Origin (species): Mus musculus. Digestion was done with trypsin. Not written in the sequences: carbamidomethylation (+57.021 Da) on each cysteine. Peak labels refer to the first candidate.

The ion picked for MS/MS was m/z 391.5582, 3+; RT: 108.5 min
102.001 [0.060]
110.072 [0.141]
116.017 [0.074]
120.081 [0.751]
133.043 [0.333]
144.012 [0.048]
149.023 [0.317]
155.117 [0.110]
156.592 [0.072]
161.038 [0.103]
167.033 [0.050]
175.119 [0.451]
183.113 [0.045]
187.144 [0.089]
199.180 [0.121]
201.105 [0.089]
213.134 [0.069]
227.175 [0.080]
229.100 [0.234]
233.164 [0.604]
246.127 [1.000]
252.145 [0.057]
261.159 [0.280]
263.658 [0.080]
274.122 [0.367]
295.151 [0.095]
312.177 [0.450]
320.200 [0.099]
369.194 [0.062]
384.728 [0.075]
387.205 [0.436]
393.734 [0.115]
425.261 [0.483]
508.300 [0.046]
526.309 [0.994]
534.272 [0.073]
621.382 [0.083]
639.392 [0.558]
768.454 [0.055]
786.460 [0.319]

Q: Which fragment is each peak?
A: 175.12 [y1+]; 312.18 [y2+]; 156.59 [y2++]; 425.26 [y3+]; 213.13 [y3++]; 526.31 [y4+]; 263.66 [y4++]; 639.39 [y5+]; 320.20 [y5++]; 786.46 [y6+]; 393.73 [y6++]; 274.12 [b2+]; 387.21 [b3+]; 534.27 [b4+]; 295.15 [y2-NH3+]; 508.30 [y4-H2O+]; 621.38 [y5-H2O+]; 768.45 [y6-H2O+]; 384.73 [y6-H2O++]; 369.19 [b3-H2O+]; 133.04 [a1+]; 246.13 [a2+]; 199.18 [LL-CO internal]; 227.18 [LL internal]; 233.16 [LF-CO internal]; 261.16 [LF internal]; 110.07 [imm H]; 120.08 [imm F]

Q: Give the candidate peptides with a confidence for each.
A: CLLFLTLHR, 99%

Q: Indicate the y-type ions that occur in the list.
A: y1, y2, y3, y4, y5 and y6.

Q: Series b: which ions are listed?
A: b2, b3 and b4.

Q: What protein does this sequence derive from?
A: Alkylglycerol monooxygenase (Agmo, Q8BS35), residues 397 to 405.

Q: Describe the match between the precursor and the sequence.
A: Taking 391.5585 as the calculated m/z, the error equals -0.7 ppm.